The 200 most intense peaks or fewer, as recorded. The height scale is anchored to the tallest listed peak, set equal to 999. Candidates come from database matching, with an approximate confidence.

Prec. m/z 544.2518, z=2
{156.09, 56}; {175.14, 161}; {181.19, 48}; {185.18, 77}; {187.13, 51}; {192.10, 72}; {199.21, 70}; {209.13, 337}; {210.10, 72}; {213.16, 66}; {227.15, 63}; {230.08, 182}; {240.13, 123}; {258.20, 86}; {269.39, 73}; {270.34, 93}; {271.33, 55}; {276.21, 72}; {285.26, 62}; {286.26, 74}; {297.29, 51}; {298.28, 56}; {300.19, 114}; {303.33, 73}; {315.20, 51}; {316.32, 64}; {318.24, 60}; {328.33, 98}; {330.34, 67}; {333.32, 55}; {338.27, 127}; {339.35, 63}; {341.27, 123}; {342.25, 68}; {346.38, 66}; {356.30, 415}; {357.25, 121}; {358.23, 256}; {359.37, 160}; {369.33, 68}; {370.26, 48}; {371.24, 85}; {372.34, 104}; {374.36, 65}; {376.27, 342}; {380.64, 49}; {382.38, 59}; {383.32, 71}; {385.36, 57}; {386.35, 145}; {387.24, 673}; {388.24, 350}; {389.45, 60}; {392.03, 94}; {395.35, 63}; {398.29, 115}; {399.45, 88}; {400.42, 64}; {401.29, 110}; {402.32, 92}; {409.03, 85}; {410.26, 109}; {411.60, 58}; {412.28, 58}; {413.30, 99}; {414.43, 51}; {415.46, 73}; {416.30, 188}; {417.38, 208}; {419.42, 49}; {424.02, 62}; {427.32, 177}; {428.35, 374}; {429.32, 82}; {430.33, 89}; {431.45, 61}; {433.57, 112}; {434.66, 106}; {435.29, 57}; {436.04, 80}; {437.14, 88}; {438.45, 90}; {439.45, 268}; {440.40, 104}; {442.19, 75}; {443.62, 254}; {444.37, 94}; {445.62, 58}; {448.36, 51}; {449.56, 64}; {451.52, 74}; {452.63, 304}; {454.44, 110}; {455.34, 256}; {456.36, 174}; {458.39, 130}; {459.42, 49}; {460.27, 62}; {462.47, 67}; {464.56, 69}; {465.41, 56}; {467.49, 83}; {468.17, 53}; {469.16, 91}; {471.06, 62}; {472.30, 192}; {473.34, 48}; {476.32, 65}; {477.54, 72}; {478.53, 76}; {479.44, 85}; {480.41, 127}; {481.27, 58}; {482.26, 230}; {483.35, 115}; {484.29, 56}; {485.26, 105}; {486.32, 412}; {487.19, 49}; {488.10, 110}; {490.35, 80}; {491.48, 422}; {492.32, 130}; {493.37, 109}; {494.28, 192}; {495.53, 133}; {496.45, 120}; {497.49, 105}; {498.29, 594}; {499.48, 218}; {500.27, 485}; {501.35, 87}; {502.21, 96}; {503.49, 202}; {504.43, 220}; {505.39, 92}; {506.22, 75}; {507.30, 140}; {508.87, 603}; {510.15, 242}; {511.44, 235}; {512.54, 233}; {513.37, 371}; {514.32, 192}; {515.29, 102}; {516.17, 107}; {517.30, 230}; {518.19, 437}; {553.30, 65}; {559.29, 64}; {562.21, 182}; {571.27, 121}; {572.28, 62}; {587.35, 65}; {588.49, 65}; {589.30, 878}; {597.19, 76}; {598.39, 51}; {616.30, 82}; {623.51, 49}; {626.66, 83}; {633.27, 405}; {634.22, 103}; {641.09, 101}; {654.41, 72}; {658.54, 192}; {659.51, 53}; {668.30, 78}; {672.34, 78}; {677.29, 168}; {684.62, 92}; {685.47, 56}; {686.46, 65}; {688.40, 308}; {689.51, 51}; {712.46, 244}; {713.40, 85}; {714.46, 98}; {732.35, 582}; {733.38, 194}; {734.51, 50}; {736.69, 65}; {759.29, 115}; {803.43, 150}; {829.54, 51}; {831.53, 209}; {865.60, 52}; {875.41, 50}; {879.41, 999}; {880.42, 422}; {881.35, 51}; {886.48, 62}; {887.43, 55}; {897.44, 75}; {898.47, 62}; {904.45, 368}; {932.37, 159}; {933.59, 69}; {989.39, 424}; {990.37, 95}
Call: AHFVAADYGH
Reliability: high, 99%
Chemical formula: C50H66N14O14; Error: +0.7 ppm; Cleavages seen: 8 of 9; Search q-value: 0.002; Peptide ends: one end was not made by the enzyme
Peak annotations: 156.09 = y1 | 181.19 = a2 | 209.13 = b2 | 213.16 = y2 | 328.33 = a3 | 338.27 = b3-H2O | 356.30 = b3 | 357.25 = b3 13C | 358.23 = y3-H2O | 376.27 = y3 | 427.32 = a4 | 455.34 = b4 | 508.87 = y9++ | 562.21 = y5 | 633.27 = y6 | 634.22 = y6 13C | 712.46 = b7 | 713.40 = b7 13C | 732.35 = y7 | 733.38 = y7 13C | 875.41 = b8 | 879.41 = y8 | 880.42 = y8 13C

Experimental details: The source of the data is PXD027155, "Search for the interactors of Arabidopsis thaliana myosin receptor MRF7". The sample comes from Arabidopsis thaliana. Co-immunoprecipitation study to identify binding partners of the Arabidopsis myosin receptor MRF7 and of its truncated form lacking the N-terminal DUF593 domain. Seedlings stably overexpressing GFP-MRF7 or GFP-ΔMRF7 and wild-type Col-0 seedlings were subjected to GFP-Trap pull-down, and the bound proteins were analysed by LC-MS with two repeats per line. Sample conditions: strain: Col-0; material: whole seedlings; genotype: overexpression of GFP-ΔMRF7 (lacking DUF593); treatment: GFP-Trap pull-down; time: 2 weeks; medium: half-strength MS agar; extract: GFP-Trap co-immunoprecipitate, in-gel trypsin digest. The sample was digested using trypsin. Instrument: LTQ Orbitrap Velos (fragmentation by CID). The fragment scans are low resolution (about ±0.5 m/z).